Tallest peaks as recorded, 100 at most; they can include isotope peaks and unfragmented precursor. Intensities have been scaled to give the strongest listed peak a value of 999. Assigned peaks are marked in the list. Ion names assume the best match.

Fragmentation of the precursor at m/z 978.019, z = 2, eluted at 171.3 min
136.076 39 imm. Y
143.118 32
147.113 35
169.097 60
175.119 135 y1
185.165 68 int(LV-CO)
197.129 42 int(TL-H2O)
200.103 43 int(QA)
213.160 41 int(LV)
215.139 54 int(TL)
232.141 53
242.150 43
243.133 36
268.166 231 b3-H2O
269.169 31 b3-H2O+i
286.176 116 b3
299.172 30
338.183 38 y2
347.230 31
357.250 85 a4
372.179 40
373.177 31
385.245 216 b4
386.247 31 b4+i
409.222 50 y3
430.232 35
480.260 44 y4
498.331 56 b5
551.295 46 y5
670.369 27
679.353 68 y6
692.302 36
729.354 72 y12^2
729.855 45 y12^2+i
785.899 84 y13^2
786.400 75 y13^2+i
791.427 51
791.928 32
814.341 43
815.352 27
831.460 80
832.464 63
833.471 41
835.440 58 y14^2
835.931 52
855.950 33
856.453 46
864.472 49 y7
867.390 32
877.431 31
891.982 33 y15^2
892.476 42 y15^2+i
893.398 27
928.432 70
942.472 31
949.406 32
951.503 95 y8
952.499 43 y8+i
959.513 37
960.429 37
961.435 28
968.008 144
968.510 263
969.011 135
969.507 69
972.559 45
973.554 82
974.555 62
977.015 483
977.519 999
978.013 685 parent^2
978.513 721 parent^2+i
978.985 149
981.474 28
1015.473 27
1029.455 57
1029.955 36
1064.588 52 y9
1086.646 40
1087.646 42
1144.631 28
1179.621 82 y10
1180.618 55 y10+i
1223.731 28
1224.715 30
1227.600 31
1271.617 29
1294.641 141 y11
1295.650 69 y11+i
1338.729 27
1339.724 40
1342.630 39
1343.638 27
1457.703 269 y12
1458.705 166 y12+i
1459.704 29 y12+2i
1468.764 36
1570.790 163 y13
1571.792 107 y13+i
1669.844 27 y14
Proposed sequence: ATLVIYDDLSK[+57.0215]QAAAYR - 0.90
Modifications: carbamidomethylation on K11
Elemental formula: C87H139N23O28
Calculated monoisotopic mass: 1954.0160 Da
Observed mass: 1954.023 Da

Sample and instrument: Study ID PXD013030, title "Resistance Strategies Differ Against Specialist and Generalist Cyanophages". Digested with trypsin. Run on Q Exactive, fragmented with HCD.